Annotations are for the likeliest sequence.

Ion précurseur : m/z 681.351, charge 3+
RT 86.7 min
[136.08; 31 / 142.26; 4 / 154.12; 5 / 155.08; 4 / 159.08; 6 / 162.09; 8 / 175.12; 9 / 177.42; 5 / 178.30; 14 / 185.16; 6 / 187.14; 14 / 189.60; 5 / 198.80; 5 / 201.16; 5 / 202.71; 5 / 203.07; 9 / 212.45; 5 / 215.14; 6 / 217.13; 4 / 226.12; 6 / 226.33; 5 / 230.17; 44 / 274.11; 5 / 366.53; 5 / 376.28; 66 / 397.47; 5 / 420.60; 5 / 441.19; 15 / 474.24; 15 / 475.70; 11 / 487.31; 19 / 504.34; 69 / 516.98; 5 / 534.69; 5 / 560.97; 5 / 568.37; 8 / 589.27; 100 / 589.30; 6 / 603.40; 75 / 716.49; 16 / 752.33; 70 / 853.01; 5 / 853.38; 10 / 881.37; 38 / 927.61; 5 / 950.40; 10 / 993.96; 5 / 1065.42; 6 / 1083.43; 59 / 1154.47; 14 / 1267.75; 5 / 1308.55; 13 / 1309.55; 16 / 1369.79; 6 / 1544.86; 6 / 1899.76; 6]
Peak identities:
  376.28 y1 +K[TMT6plex]
  504.34 y2 +Q
  603.40 y3 +V
  716.49 y4 +I
  474.24 b2 +[TMT6plex]-ED
  589.27 b3 +D
  752.33 b4 +Y
  881.37 b5 +E
  1083.43 b7 +SD
  1154.47 b8 +A
  487.31 y2-NH3
  950.40 b6-H2O
  1065.42 b7-H2O
  1308.55 b10-H2O
  853.38 a5
  187.14 internal-TI-CO
  203.07 internal-SD
  215.14 internal-TI
  274.11 internal-SDA
  136.08 imm. Y
  230.17 intact tag
  1309.55 b10-H2O 13C
Top hit: [TMT6plex]-EDDYESDAATIVQK[TMT6plex]
How sure: very high, 99%
Could also be: none found
PTMs: a TMT 6/10/11-plex tag on the N-terminus and a TMT 6/10/11-plex tag on K14 | Elemental formula: C82[13C]8H142N18[15N]2O33 | Calculated mass: 2041.0257 Da | Share of listed intensity explained: 77% | Bonds covered: 10 of 13 | From protein: E3 ubiquitin-protein ligase UBR4 (Ubr4, A2AN08) | Protein's organism: Mus musculus

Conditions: The origin of the sample is Mus musculus. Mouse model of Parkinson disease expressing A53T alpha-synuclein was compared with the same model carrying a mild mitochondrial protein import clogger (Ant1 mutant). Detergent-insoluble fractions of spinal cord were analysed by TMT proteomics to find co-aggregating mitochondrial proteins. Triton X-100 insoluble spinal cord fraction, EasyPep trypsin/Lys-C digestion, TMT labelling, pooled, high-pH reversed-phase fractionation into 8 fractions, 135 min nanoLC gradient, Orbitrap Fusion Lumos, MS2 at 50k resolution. The peptides come from proteins digested with trypsin. The instrument was Orbitrap Fusion Lumos.